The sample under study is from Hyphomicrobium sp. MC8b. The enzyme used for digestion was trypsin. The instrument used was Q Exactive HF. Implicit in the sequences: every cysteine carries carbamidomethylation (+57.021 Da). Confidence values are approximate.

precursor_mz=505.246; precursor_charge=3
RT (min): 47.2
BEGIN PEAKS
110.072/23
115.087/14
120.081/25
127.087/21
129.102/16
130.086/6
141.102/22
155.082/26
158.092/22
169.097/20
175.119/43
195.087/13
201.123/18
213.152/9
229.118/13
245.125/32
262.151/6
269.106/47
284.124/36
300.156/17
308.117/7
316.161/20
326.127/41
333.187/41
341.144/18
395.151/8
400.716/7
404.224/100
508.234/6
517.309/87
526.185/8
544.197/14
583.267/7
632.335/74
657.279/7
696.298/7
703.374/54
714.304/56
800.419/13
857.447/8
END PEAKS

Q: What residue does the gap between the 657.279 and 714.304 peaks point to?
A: Gap of 57.025 observed, consistent with residue mass 57.021 for glycine (G).

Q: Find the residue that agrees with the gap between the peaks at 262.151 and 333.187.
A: Gap: 71.036 | Match: alanine (A) | Residue mass: 71.037

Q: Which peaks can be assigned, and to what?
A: y1 +R (175.119), y2 +S (262.151), y3 +A (333.187), y4 +A (404.224), y5 +L (517.309), y6 +D (632.335), y7 +A (703.374), y8 +P (800.419), y8^2 (400.716), y9 +G (857.447), b2 +MH (269.106), b3 +G (326.127), b5 +MS (544.197), b6 +L (657.279), b7 +G (714.304), y1-NH3 (158.092), y2-NH3 (245.125), y3-NH3 (316.161), b3-H2O (308.117), b5-H2O (526.185), b7-H2O (696.298), int. GP-CO (127.087), int. PA-CO (141.102), int. GP (155.082), int. PA (169.097), int. HG (195.087), int. SL (201.123), int. DL (229.118), int. PAD (284.124), int. ADL (300.156), int. GPAD (341.144), immonium H (110.072)

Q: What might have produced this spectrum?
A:
1) MHGMSLGPADLAASR (near certain)

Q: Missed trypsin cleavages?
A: Zero.

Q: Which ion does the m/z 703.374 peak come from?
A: What appears at m/z 703.374 is y7, namely the last 7 residues (ADLAASR), charge 1+.

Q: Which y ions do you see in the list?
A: y1, y2, y3, y4, y5, y6, y7, y8 and y9.